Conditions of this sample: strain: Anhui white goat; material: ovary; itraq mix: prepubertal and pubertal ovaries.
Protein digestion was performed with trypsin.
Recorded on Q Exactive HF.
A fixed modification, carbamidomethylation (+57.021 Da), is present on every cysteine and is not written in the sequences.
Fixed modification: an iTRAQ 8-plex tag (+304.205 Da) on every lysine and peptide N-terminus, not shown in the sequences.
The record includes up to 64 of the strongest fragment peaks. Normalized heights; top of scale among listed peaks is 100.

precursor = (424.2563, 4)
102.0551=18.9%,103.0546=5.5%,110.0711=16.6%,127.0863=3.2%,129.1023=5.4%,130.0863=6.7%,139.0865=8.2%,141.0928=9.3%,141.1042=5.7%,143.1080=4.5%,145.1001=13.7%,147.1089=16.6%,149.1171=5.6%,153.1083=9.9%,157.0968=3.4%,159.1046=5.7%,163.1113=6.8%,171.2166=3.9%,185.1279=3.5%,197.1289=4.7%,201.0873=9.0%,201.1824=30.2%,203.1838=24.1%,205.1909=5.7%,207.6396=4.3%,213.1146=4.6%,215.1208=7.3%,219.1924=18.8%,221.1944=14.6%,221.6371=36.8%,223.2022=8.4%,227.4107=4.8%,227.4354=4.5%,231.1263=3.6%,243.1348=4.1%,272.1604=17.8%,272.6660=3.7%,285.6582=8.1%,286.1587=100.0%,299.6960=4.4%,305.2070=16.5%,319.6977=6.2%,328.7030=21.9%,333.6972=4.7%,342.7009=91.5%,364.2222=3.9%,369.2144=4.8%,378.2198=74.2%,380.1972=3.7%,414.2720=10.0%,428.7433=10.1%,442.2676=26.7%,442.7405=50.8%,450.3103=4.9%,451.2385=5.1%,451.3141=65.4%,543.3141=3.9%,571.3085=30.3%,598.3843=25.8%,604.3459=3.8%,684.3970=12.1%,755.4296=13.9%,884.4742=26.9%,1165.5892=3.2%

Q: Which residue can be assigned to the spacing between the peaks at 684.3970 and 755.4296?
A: The peaks are 71.0326 apart, matching alanine (A) with residue mass 71.0371.

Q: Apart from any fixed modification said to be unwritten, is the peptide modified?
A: No, there is none to report.

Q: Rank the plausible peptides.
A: HELAEIVFK - near certain

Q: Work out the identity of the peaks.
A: imm. E 102.0551, imm. H 110.0711, internal-LA 185.1279, internal-AE 201.0873, b1(2+) 221.6371, internal-EL 243.1348, b2(2+) 286.1587, y2(2+) 299.6960, b3-18(2+) 333.6972, b3(2+) 342.7009, b4-18(2+) 369.2144, b4(2+) 378.2198, a1 414.2720, b1 442.2676, b5(2+) 442.7405, y1 451.3141, a2 543.3141, b2 571.3085, y2 598.3843, b3 684.3970, b4 755.4296, b5 884.4742

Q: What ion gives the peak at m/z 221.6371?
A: The ion at m/z 221.6371 is b1(2+), corresponding to the first residue (H), charge 2+.

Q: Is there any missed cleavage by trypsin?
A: Zero.

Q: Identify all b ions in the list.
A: b1, b2, b3, b4 and b5.